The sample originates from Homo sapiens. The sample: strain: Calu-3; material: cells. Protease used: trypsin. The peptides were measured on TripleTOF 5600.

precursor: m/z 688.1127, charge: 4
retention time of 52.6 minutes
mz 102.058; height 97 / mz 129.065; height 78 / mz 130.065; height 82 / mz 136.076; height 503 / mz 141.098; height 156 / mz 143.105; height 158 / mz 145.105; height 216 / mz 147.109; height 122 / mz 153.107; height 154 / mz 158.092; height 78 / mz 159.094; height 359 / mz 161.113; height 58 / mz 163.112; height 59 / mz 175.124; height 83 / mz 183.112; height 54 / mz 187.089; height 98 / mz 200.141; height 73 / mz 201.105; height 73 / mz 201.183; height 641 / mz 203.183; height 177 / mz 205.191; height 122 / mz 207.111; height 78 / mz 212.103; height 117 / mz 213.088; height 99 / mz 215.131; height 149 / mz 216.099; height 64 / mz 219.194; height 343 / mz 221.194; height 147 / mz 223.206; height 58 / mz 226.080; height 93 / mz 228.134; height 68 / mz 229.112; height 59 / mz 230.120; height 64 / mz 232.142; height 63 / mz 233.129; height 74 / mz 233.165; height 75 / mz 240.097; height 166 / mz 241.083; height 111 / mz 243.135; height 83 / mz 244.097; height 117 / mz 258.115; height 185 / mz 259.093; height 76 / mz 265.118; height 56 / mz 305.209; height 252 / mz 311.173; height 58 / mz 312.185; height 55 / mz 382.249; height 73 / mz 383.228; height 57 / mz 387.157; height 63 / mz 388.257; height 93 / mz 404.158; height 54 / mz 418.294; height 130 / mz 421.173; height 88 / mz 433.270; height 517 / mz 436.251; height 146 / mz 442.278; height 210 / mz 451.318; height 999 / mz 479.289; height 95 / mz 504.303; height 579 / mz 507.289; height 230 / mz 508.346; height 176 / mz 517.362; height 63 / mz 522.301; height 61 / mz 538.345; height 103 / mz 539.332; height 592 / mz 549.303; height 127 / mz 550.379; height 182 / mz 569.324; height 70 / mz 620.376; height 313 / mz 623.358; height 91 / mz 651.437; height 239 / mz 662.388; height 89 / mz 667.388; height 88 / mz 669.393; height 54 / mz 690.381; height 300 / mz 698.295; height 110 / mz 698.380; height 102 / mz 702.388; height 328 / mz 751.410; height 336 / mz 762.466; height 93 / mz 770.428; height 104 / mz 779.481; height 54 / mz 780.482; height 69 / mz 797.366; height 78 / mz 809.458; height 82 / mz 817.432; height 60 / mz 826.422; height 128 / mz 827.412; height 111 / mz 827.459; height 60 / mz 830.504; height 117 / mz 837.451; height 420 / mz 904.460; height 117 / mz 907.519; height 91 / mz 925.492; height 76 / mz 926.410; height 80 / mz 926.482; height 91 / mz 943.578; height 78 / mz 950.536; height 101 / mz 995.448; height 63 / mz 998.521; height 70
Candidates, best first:
1. [iTRAQ8plex]-QAWFIENEEQEYVQTVK[iTRAQ8plex], 99%
Modified residues: an iTRAQ 8-plex tag on the N-terminus and an iTRAQ 8-plex tag on K17
Theoretical neutral mass: 2748.4220 Da
Matched intensity: 32%
Cleavages seen: 9 of 16
Order taken from the database: E6-V13
Fragment matches:
136.076  imm. Y
159.094  imm. W
305.209  intact tag
433.270  b(1)
451.318  y(1)
504.303  b(2)
550.379  y(2)
651.437  y(3)
662.388  a(3)
690.381  b(3)
762.466  y(4)-NH3
779.481  y(4)
809.458  a(4)
827.412  y(11)-NH3^2
837.451  b(4)
950.536  b(5)